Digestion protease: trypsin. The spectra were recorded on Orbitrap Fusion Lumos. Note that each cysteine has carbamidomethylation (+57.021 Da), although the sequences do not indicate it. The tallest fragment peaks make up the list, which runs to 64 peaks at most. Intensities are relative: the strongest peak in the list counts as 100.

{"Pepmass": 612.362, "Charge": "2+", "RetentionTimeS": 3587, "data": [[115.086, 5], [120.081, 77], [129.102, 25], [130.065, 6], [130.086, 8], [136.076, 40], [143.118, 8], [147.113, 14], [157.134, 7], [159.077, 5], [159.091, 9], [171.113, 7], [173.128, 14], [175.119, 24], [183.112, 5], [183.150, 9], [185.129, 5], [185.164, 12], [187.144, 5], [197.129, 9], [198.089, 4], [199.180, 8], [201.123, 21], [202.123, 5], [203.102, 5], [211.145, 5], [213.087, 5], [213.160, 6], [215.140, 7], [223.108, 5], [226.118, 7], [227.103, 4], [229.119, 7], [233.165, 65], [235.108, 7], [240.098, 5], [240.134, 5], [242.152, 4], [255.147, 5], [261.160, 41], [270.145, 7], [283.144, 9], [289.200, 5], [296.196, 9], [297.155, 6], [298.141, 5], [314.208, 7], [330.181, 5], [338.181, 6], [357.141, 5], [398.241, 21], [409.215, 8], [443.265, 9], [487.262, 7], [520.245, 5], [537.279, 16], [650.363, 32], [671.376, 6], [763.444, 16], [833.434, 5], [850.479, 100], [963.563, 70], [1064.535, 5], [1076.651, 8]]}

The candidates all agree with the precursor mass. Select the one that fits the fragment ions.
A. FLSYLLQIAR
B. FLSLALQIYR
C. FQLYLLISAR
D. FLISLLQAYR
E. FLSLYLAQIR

D

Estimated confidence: 99%
Fragment annotation: 175.119: y1, 338.181: y2, 409.215: y3, 537.279: y4, 650.363: y5, 763.444: y6, 850.479: y7, 963.563: y8, 1076.651: y9, 261.160: b2, 520.245: y4-NH3, 443.265: b4-H2O, 233.165: a2, 173.128: int IS-CO, 183.112: int IS-H2O, 201.123: int IS, 235.108: int AY, 242.152: int LQ, 296.196: int LIS-H2O, 314.208: int LIS, 120.081: imm. F, 136.076: imm. Y